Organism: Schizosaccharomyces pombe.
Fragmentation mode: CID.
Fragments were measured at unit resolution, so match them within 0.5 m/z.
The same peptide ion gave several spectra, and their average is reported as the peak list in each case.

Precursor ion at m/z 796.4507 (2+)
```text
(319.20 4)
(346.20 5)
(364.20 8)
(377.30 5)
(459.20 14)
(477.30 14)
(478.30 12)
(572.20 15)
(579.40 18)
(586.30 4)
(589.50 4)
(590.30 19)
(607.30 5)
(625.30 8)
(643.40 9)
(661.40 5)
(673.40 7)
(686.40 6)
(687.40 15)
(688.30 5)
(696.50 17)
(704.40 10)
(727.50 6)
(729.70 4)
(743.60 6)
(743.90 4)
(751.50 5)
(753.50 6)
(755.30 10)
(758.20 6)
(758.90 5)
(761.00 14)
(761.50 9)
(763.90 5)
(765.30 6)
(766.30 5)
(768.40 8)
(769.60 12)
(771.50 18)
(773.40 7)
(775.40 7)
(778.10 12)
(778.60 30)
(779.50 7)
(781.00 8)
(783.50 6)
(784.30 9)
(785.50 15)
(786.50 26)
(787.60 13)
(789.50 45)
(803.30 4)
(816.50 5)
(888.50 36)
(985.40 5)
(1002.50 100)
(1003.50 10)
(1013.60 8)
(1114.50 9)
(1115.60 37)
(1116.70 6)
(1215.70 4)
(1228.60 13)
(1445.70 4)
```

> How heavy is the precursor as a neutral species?
1590.887 Da, which is the difference m/z − 1.00728 multiplied by 2.

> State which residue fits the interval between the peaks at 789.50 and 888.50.
The distance between the peaks is 99.00, which fits the residue mass of valine (V), 99.07.

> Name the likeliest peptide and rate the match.
1) SLYLINVPITTTEK (99%)

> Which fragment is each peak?
1002.50 is y9, 789.50 is y7, 1115.60 is y10, 888.50 is y8, 786.50 is b7-17, 590.30 is b5, 771.50 is y7-18, 579.40 is y5, 696.50 is y12^2, 785.50 is b7-18, 572.20 is b5-18, 687.40 is b6-17, 477.30 is b4, 459.20 is b4-18, 1228.60 is y11, 1003.50 is y9 iso1, 704.40 is b6, 1114.50 is b10, 364.20 is b3, 1013.60 is b9, 775.40 is a7, 686.40 is b6-18, 1116.70 is y10 iso1, 688.30 is b6-17 iso1, 377.30 is y3, 346.20 is b3-18, 1445.70 is b13, 803.30 is b7, 1215.70 is b11

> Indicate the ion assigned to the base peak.
m/z 1002.50 represents y9, namely the last 9 residues (NVPITTTEK), charge 1+.

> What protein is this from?
Ribosomal RNA-processing protein 7 (rrp7, O94683), residues 38 to 51.